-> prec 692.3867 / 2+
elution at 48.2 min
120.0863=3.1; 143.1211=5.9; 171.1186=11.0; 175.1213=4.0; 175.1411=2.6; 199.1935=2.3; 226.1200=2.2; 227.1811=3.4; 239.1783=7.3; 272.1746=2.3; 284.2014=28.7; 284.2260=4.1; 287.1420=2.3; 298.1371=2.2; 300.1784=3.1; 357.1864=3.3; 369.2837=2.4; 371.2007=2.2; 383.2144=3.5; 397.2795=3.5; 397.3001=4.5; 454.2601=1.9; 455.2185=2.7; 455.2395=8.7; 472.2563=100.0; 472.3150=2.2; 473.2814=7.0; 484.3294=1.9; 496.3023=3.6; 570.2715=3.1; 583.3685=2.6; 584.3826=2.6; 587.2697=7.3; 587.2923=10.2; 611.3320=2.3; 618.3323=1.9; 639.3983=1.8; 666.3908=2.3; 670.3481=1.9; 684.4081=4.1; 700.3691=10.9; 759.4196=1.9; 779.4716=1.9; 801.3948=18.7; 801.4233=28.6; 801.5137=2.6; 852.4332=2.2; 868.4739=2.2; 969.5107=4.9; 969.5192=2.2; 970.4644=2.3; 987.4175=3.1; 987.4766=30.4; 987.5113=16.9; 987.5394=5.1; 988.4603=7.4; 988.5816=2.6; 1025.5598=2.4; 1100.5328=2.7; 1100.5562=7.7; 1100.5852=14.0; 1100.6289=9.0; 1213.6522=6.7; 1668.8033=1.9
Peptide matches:
1. AVILWTLDPAER | 0.99
PTMs: none; Calculated mass: 1382.7558 Da; Explained intensity: 64%; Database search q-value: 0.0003; Observed mass: 1382.759 Da; Order not shown by the fragments: A1-V2, P9-E11
Assigned peaks: a2 143.1211; b2 171.1186; y1 175.1213; internal IL 227.1811; internal LW-CO 272.1746; b3 284.2014; y2-NH3 287.1420; internal LW 300.1784; y3-H2O 357.1864; a4 369.2837; b4 397.2795; y4-H2O 454.2601; y4-NH3 455.2185; y4 472.2563; y5-NH3 570.2715; b5 583.3685; y5 587.2697; b6-H2O 666.3908; b6 684.4081; y6 700.3691; b7-H2O 779.4716; y7 801.4233; y8-H2O 969.5107; y8-NH3 970.4644; y8 987.4766; y9 1100.5852; y10 1213.6522

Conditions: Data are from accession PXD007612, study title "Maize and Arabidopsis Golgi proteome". Species in the dataset: Arabidopsis thaliana and Zea mays. The study compares the proteomes of ER and Golgi membranes isolated by flotation centrifugation from etiolated maize coleoptiles and young Arabidopsis leaves, focusing on cell wall synthesis enzymes. Maize Golgi membranes were further separated by free-flow electrophoresis into fractions to examine how the proteins are distributed across them. Protease for the digest: trypsin. Spectra were acquired on TripleTOF 5600.